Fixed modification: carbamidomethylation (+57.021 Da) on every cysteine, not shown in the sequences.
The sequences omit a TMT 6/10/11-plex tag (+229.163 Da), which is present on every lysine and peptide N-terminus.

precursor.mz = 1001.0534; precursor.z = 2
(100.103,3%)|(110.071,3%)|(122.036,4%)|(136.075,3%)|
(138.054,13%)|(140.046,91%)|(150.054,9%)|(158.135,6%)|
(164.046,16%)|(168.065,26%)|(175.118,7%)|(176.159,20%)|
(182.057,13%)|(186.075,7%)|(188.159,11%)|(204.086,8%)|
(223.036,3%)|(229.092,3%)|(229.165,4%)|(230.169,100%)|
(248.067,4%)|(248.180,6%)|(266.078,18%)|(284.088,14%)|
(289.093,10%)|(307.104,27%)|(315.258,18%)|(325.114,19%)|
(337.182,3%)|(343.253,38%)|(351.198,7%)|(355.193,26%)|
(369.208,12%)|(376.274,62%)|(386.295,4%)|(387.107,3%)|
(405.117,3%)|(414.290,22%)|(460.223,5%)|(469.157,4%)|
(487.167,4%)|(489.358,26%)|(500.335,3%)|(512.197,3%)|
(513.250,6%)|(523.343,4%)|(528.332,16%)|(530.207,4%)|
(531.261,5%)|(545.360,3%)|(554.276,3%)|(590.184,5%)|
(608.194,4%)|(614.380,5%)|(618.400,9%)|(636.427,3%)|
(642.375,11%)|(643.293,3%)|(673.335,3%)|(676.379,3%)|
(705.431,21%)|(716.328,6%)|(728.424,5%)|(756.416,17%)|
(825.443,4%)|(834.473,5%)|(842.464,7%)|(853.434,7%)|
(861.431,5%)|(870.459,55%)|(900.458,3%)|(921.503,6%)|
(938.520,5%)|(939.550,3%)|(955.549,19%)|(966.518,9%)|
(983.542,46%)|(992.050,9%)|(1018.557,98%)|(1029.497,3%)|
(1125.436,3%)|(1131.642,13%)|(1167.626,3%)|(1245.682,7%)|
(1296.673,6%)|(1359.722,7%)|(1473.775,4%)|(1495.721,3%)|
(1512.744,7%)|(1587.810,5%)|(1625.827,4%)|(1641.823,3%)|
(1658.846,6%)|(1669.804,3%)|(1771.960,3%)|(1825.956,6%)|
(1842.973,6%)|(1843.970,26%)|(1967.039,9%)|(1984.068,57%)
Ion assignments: 376.27 (y1+ +K), 489.36 (y2+ +I), 618.40 (y3+ +E), 705.43 (y4+ +S), 834.47 (y5+ +E), 921.50 (y6+ +S), 1018.56 (y7+ +P), 1131.64 (y8+ +L), 1245.68 (y9+ +N), 1359.72 (y10+ +N), 1473.78 (y11+ +N), 1587.81 (y12+ +N), 1658.85 (y13+ +A), 343.25 (b1+ +L), 414.29 (b2+ +A), 528.33 (b3+ +N), 642.38 (b4+ +N), 756.42 (b5+ +N), 870.46 (b6+ +N), 983.54 (b7+ +L), 1167.63 (b9+ +PS), 1296.67 (b10+ +E), 1512.74 (b12+ +SE), 1625.83 (b13+ +I), 1641.82 (y13-NH3+), 853.43 (b6-NH3+), 966.52 (b7-NH3+), 1495.72 (b12-NH3+), 315.26 (a1+), 386.30 (a2+), 500.34 (a3+), 614.38 (a4+), 728.42 (a5+), 842.46 (a6+), 955.55 (a7+), 992.05 (precursor-H2O++), 229.09 (int NN), 530.21 (int PSESE), 643.29 (int PSESEI), 230.17 (whole tag)
Interpretation: LANNNNLPSESEIK - confident
Modifications: only the fixed ones; Molecular formula: C80[13C]8H147N21[15N]2O29; Calculated monoisotopic mass: 2000.0944 Da; Precursor mass error: -1.1 ppm; Explained intensity: 54%; Bonds covered: 13 of 13; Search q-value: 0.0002; Taxon: Nematostella vectensis; Neutral mass: 2000.092 Da; Stretches of unproven order: none

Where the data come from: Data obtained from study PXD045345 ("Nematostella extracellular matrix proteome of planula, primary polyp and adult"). The biological material was derived from Nematostella vectensis. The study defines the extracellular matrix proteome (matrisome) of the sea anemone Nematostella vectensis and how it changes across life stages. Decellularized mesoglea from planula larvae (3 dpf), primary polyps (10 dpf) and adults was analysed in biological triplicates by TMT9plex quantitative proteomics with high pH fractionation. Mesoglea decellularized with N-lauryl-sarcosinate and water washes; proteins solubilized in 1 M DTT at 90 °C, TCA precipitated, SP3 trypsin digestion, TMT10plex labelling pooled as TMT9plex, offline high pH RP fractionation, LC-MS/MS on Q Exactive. Conditions of this sample: material: decellularized mesoglea (extracellular matrix). Enzymatic digestion was performed using trypsin. Measured on Q Exactive.